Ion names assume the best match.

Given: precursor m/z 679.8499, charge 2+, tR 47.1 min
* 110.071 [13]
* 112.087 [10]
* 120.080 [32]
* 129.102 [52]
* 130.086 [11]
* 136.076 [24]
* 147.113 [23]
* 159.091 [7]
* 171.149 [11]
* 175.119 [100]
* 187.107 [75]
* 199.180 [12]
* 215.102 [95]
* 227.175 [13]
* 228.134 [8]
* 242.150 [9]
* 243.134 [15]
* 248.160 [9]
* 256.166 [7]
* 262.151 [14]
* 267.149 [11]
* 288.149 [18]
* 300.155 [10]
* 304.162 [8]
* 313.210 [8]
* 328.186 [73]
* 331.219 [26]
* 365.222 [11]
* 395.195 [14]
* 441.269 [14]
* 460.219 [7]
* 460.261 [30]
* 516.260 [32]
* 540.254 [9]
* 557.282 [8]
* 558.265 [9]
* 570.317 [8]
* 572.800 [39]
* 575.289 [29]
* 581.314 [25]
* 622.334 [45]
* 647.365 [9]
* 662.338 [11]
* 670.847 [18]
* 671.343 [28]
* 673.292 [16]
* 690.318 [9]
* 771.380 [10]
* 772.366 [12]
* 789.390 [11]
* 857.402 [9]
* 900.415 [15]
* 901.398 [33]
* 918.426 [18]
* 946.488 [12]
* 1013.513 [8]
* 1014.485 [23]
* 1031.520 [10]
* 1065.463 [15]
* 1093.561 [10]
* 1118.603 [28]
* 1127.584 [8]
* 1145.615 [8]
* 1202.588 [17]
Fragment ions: {"y1": 175.119, "y2": 331.219, "y3": 460.261, "y4": 575.289, "y5": 690.318, "y6": 789.390, "y6^2": 395.195, "y7": 918.426, "y8^2": 516.260, "y9^2": 572.800, "y10^2": 622.334, "b2": 215.102, "b3": 328.186, "b4": 441.269, "b5": 570.317, "y2-H2O": 313.210, "y4-H2O": 557.282, "y4-NH3": 558.265, "y5-NH3": 673.292, "y6-H2O": 771.380, "y7-H2O": 900.415, "y7-NH3": 901.398, "y8-NH3": 1014.485, "a2": 187.107, "p-H2O^2": 670.847, "internal LL-CO": 199.180, "internal LL": 227.175, "internal LQ[+0.9840]": 243.134, "imm R-NH3": 112.087, "p-H2O^2 isotope": 671.343}
Top hit: DVLLQ[+0.9840]VDDERR
Est. probability: 0.99
Protein: Myosin-9 (MYH9, P35579)
Order taken from the database: none

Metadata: The specimen is from Homo sapiens. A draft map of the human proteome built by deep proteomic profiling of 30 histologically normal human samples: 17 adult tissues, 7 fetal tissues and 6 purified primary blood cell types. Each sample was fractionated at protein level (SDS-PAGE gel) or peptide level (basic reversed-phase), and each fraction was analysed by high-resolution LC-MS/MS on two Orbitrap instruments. Cleavage enzyme: trypsin. For these spectra the fragmentation method was HCD.